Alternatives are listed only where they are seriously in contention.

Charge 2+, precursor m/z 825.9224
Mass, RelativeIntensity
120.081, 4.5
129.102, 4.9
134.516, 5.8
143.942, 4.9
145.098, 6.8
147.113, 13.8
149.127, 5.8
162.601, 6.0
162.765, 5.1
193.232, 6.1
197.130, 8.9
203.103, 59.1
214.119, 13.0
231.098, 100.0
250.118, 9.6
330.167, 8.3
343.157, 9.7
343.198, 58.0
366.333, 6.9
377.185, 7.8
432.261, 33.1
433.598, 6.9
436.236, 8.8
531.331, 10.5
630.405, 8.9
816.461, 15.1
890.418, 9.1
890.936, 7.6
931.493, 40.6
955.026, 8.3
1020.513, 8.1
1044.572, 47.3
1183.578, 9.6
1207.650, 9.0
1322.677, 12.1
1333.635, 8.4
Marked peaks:
mz,ion
231.098,b2
203.103,a2
1044.572,y9
931.493,y8
432.261,y3
816.461,y7
147.113,y1
214.119,int(VN)
531.331,y4
1207.650,y10
630.405,y5
330.167,b3
377.185,int(VNY)
129.102,y1-H2O
Peptide matches:
1) TEVNYLDGEVVWVK [99%]
Modified residues: none
Monoisotopic mass: 1649.8301 Da
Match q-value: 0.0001
Source protein: Uncharacterized protein LOC113503390 (LOC113503390, A0A7E5WL96)
Protein positions: 5-18
Stretches of unproven order: T1-E2, G8-E9, W12-V13

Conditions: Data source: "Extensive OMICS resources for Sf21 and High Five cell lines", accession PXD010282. Species listed for the study: Spodoptera frugiperda and Trichoplusia ni. Conditions of this sample: strain: High Five; material: cells; extract: tryptic peptides, high pH reversed-phase prefractionated; method: MaxQuant Andromeda peak list, HCD FTMS. Protease used: trypsin. The software merged each recognised isotope cluster into one peak at charge 1.